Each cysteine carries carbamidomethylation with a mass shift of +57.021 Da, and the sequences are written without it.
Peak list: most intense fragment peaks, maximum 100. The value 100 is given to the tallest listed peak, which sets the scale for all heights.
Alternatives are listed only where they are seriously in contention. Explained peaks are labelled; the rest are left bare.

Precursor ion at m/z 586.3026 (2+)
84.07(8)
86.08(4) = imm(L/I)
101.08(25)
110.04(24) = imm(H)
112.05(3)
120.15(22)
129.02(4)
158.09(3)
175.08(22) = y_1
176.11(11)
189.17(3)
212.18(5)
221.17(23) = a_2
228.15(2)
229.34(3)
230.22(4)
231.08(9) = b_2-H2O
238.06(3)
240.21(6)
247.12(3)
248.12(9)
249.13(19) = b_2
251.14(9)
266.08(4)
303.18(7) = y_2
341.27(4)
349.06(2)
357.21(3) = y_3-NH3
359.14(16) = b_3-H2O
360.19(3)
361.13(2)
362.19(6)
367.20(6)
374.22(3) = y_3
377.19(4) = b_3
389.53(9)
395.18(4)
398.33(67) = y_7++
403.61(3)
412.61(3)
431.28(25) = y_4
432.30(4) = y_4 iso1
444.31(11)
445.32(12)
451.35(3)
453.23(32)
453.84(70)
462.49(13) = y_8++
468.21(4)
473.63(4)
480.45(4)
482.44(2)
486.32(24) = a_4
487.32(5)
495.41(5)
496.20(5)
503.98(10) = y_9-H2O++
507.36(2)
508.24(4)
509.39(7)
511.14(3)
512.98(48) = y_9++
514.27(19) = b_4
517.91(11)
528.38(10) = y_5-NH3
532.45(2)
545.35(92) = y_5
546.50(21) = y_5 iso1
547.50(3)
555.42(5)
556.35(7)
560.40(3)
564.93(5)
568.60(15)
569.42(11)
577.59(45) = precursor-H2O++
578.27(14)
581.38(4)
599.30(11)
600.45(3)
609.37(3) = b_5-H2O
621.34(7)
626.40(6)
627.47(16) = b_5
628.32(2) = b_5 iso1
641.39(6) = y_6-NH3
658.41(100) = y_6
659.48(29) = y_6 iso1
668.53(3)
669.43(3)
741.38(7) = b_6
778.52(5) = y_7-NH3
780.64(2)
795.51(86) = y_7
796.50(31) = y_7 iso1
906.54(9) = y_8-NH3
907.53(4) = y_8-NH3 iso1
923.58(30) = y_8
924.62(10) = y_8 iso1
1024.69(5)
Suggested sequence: FTQHLNGAQR
Estimated probability: 0.99
Mods: none
Formula: C50H78N18O15
Precursor error: +1.1 ppm
Cleavages seen: 9 of 9
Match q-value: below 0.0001
Protein: Uncharacterized protein (TGME49_320030, A0A125YRH1)
Residues: 412-421
Precursor neutral mass: 1170.591 Da
Stretches of unproven order: none

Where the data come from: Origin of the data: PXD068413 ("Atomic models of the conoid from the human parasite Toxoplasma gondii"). The sample under study is from Toxoplasma gondii. The digest was prepared with trypsin. The data come from Orbitrap Eclipse. Fragment tolerance: 0.5 m/z.